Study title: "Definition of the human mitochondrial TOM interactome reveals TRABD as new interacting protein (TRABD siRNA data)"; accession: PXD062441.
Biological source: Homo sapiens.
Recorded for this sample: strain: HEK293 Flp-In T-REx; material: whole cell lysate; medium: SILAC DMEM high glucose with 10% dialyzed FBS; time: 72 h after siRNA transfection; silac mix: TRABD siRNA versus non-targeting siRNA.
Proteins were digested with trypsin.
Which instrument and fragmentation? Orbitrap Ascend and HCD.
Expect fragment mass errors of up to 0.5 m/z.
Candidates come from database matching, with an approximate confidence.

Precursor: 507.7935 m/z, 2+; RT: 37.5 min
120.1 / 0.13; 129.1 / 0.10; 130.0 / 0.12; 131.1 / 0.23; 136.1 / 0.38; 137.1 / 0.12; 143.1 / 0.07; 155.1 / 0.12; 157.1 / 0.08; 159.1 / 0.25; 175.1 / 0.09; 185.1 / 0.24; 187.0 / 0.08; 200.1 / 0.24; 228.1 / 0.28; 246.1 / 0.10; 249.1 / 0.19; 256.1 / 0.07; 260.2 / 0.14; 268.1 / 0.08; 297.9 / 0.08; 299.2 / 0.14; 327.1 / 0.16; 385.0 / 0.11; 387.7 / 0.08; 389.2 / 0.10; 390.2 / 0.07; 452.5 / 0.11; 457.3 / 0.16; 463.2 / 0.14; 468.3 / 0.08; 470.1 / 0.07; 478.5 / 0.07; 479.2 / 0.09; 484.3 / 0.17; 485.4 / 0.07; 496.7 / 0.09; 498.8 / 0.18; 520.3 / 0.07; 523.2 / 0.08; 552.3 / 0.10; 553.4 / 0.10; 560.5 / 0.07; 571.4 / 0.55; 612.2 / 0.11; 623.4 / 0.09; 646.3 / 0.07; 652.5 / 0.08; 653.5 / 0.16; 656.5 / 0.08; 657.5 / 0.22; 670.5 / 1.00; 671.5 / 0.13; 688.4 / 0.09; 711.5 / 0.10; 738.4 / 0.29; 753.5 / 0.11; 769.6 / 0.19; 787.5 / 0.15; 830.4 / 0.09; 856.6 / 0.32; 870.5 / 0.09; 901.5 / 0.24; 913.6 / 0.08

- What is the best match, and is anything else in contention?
  #1 SASVVSVISR(+10.01)	99%

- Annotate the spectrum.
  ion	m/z
y6+	670.5
y5+	571.4
y8+	856.6
b3-H2O+	228.1
b2+	159.1
y1+	185.1
a2+	131.1
y7+	769.6
p-H2O++	498.8
y4+	484.3
y6+ isotope	671.5
b3+	246.1
y5-H2O+	553.4
b9+	830.4
y6-H2O+	652.5
y4+ isotope	485.4

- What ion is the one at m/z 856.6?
  The signal at m/z 856.6 corresponds to y8+, namely the last 8 residues (SVVSVISR), charge 1+.

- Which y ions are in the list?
  y1, y4, y5, y6, y7 and y8.

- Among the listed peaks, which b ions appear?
  b2, b3 and b9.

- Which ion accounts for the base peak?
  Ion y6+ is the peak at m/z 670.5: the last 6 residues (VSVISR), charge 1+.